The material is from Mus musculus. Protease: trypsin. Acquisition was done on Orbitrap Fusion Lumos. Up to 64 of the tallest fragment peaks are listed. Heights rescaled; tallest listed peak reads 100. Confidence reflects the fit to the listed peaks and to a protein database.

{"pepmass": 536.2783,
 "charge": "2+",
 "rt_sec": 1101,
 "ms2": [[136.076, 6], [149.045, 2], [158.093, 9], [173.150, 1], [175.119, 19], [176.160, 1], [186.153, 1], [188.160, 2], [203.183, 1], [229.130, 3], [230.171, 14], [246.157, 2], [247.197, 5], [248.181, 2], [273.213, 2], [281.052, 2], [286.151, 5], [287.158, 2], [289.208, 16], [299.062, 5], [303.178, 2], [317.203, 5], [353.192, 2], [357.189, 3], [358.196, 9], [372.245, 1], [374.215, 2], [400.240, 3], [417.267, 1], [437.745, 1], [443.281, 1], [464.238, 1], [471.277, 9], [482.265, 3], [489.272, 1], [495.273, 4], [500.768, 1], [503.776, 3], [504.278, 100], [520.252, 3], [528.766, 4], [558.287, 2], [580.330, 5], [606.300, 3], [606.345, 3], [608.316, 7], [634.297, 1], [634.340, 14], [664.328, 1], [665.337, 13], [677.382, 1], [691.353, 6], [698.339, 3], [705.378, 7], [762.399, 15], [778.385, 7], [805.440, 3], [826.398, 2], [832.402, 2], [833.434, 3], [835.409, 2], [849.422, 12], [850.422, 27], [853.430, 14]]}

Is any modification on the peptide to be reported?
Yes, the following: a TMT 6/10/11-plex tag on the N-terminus and oxidation on M2.

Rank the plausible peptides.
- (tmt)-SM(ox)AYAGAR (0.99)

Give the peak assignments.
504.278: parent-64^2, 175.119: y1, 289.208: a1, 762.399: b6-64, 634.340: b4-64, 230.171: intact tag, 471.277: b3-64, 158.093: y1-17, 705.378: b5-64, 608.316: y6, 691.353: y7-64, 136.076: immonium Y, 317.203: b1, 286.151: y3-17, 229.130: y2-17, 357.189: y4-17, 833.434: b7-64, 520.252: y5-17, 698.339: b4, 400.240: b2-64, 374.215: y4, 826.398: b6, 246.157: y2, 303.178: y3, 464.238: b2

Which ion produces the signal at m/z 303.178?
The peak at m/z 303.178 is the ion y3, which here means the last 3 residues (GAR), charge 1+.

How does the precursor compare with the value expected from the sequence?
Error in ppm: +3.6 (calculated m/z 536.2764).